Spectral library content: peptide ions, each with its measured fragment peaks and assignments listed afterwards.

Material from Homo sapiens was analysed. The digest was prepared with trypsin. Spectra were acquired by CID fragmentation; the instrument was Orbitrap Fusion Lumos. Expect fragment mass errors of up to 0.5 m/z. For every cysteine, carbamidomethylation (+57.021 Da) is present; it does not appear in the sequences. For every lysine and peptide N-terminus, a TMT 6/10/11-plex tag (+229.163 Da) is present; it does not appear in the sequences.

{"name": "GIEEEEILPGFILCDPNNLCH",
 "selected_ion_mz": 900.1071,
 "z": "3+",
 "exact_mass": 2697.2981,
 "mz": [415.31,515.34,528.38,571.97,688.41,708.51,722.57,723.43,754.32,755.41,779.08,780.02,786.41,787.44,803.37,804.37,827.37,835.29,835.96,844.11,867.65,869.36,870.40,871.39,872.48,875.46,879.00,880.17,882.36,885.74,888.64,891.46,915.57,916.54,917.47,936.67,958.49,1000.98,1012.36,1013.50,1016.97,1022.68,1029.43,1030.43,1049.72,1061.97,1069.79,1075.43,1089.20,1124.49,1128.70,1136.13,1142.59,1143.58,1144.61,1191.98,1192.76,1255.55,1256.66,1271.73,1296.60,1556.73,1557.68,1558.82],
 "y": [6,10,8,15,5,4,23,5,19,8,100,8,4,6,12,5,4,12,14,3,12,28,10,5,4,6,8,4,10,4,5,4,3,19,4,4,6,4,4,4,7,6,41,25,3,4,5,4,4,3,4,5,89,50,6,8,24,4,4,3,3,11,9,3],
 "assignment": ["","y8++ or b7++","","y9++ or b8++","","","b11++","","y6","y6 13C","b12++ or y13++","","","b5","","","","y14++ or b13++","","","","y7","y7 13C","","","","","","","","","","b14++","b6","b6 13C","","","","","","","","y8","y8 13C","","","","","","y9-H2O","","","b8 or y9","","","b19++","","y10","y10 13C","","b10","y13","y13 13C",""]}
Match confidence: 99%

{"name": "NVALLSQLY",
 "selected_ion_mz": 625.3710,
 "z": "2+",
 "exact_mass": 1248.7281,
 "mz": [216.12,269.22,295.14,329.24,347.26,370.75,405.24,414.21,423.00,442.31,443.33,445.68,447.26,457.08,469.29,474.36,478.27,478.97,493.26,494.27,495.03,510.29,514.34,520.94,526.10,533.82,534.88,535.59,537.36,538.82,542.27,558.56,559.60,565.05,570.31,593.26,602.46,607.38,608.44,612.53,613.65,616.38,657.26,680.36,686.76,714.03,736.55,738.35,740.47,741.38,749.48,756.28,767.30,803.36,827.46,845.33,890.41,903.41,947.55,955.62,1005.49],
 "y": [3,1,5,3,3,7,3,5,3,2,2,2,1,1,10,2,17,1,2,7,1,15,8,2,2,1,100,6,2,11,1,2,4,2,3,4,1,2,2,2,3,11,3,5,1,2,2,5,25,2,2,2,1,1,4,2,3,3,3,14,1],
 "assignment": ["","","y2","","","","y3-H2O","","","","","","","","","","","","","","","y4","b3","","","","","","","","","","","","","","","","","","","precursor-H2O++","","","","","y6","","b5","b5 13C","","","","","b6","","","","","b7",""]}
Match confidence: 98%